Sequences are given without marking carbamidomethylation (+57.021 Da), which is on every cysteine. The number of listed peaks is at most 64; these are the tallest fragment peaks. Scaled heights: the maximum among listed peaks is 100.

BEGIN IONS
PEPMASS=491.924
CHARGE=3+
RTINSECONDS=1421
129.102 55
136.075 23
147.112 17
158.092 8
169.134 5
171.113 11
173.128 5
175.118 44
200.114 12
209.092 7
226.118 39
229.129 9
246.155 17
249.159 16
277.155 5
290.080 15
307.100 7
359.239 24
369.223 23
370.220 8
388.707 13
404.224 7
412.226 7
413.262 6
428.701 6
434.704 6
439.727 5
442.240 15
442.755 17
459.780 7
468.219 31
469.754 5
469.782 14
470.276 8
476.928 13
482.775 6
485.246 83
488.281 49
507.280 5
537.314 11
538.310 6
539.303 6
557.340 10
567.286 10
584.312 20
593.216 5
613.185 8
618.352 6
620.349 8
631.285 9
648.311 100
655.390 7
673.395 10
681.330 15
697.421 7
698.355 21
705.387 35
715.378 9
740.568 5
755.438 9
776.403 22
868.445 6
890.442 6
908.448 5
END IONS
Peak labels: y1-NH3 = 158.092, int. GL = 171.113, y1 = 175.118, b1 = 200.114, y2-NH3 = 229.129, y2 = 246.155, int. CE = 290.080, y3 = 359.239, b3 = 370.220, y6++ = 388.707, b4-NH3 = 468.219, b4 = 485.246, y4 = 488.281, b5-NH3 = 567.286, b5 = 584.312, y5-NH3 = 631.285, y5 = 648.311, b6-NH3 = 681.330, b6 = 698.355, y6 = 776.403, y7 = 890.442
Plausible peptides:
1. [Carbamyl]-RGLDVNKCEIAR, probability 99%
Modified residues: carbamylation on the N-terminus
Chemical formula: C59H104N22O20S
Bond coverage: 10 of 11
Source protein: Coronin-1C (CORO1C, Q9ULV4)
Taxon: Homo sapiens
Precursor neutral mass: 1472.750 Da

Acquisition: Origin (species): Homo sapiens. The peptides come from proteins digested with trypsin. Peptide fragmentation: HCD.